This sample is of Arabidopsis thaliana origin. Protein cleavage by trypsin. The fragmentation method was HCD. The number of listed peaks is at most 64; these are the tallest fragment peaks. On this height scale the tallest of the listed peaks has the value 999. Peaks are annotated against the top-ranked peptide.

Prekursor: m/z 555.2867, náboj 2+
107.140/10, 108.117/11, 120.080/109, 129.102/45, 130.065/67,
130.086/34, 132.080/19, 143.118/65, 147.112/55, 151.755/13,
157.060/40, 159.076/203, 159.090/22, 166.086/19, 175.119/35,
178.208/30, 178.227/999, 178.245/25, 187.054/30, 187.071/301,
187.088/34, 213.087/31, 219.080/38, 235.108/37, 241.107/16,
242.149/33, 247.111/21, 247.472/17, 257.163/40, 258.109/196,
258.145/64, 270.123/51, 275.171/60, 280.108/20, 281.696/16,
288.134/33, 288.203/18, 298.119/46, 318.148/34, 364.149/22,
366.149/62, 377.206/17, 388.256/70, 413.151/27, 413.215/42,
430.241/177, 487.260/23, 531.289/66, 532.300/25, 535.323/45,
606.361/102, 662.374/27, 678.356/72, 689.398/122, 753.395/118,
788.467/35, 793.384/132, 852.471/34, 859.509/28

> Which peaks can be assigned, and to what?
y1 +K 147.112
y2 +Q 275.171
y3 +L 388.256
y4 +F 535.323
y5 +A 606.361
y6 +M(ox) 753.395
y6(2+) 377.206
y7 +V 852.471
b2 +DA 187.071
b3 +A 258.109
y1-H2O 129.102
y1-NH3 130.086
y2-H2O 257.163
y2-NH3 258.145
y6-CH4SO 689.398
y7-CH4SO 788.467
y8-CH4SO 859.509
a2 159.076
internal AAV 242.149
internal AVM(ox) 318.148
internal M(ox)AF 366.149
imm. F 120.080

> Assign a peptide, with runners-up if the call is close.
DAAVM(ox)AFLQK (99%)

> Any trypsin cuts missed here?
No.

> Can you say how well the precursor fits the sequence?
m/z calculated: 555.2866. Resulting error: +0.1 ppm.